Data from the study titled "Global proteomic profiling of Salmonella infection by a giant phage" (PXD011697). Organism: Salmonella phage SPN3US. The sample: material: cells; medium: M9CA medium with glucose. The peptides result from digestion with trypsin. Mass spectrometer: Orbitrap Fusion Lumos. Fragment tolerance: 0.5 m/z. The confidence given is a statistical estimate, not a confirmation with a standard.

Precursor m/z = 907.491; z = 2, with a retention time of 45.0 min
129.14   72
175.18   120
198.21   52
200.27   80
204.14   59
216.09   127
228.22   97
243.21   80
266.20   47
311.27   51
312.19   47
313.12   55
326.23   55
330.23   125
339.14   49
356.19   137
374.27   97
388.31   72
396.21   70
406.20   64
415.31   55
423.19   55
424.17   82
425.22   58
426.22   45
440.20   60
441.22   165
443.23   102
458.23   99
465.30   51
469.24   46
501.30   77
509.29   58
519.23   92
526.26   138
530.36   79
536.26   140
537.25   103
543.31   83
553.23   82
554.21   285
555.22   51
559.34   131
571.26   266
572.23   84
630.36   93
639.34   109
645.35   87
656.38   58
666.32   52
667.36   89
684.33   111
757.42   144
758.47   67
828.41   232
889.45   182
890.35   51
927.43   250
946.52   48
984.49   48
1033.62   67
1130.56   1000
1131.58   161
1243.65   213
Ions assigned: y2 +GK (204.14) | y4 +AV (374.27) | y5 +K[Carbamidomethyl] (559.34) | y6 +A (630.36) | y8 +GA (758.47) | y10 +ST (946.52) | y11 +S (1033.62) | y12 +P (1130.56) | y13 +I (1243.65) | b3 +GAS (216.09) | b5 +QN (458.23) | b6 +I (571.26) | b7 +I (684.33) | y4-18 (356.19) | b3-18 (198.21) | b4-18 (326.23) | b5-18 (440.20) | b5-17 (441.22) | b6-18 (553.23) | b6-17 (554.21) | b7-18 (666.32) | b7-17 (667.36) | a6 (543.31) | a7 (656.38) | a10 (927.43) | b6-17 M+1 (555.22) | b6 M+1 (572.23) | y12 M+1 (1131.58)
Best match: GASQNIIPSSTGAAK[Carbamidomethyl]AVGK (confidence 0.90)
Modified residues: carbamidomethylation on K15
Intensity explained: 57%
Backbone bonds with an ion: 11 of 18
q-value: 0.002
Order taken from the database: G1-S3, Q4-N5, S10-T11, G12-A13, A16-V17, G18-K19